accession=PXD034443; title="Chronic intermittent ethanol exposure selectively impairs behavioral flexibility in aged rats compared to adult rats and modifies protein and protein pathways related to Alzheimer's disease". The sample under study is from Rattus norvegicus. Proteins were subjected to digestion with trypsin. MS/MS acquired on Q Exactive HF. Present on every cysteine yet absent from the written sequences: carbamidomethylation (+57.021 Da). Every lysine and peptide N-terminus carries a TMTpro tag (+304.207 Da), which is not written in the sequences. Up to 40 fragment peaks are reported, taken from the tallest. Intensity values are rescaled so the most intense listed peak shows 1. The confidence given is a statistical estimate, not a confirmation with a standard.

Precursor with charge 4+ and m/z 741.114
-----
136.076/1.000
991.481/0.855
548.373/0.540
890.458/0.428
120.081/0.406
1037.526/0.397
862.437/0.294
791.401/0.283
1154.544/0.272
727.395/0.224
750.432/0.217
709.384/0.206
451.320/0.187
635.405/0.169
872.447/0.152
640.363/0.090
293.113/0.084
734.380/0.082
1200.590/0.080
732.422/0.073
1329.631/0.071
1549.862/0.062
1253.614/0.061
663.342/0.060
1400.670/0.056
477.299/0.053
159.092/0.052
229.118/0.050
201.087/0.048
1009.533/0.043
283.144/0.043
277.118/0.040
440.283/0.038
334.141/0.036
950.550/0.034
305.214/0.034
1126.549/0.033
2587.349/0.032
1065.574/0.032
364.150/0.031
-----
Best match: TAYSYFYEAFEGYDSIDSPK
Estimated probability: 99%
Other possibilities: none found
Mods: only the fixed ones
Formula: C126[13C]14H195N23[15N]4O43
Explained intensity: 69%
Cleavages seen: 14 of 19
Measured neutral mass: 2960.427 Da
Annotation:
120.081,imm(F)
136.076,imm(Y)
201.087,int. EA
229.118,int. ID
277.118,int. FE
293.113,int. YE
305.214,intact tag
334.141,int. FEG
364.150,int. YEA
451.320,y1
477.299,b2
548.373,y2
635.405,y3
640.363,b3
709.384,b4-H2O
727.395,b4
732.422,y4-H2O
750.432,y4
872.447,b5-H2O
890.458,b5
950.550,y6
1009.533,a6
1037.526,b6
1065.574,y7
1200.590,b7
1329.631,b8
1400.670,b9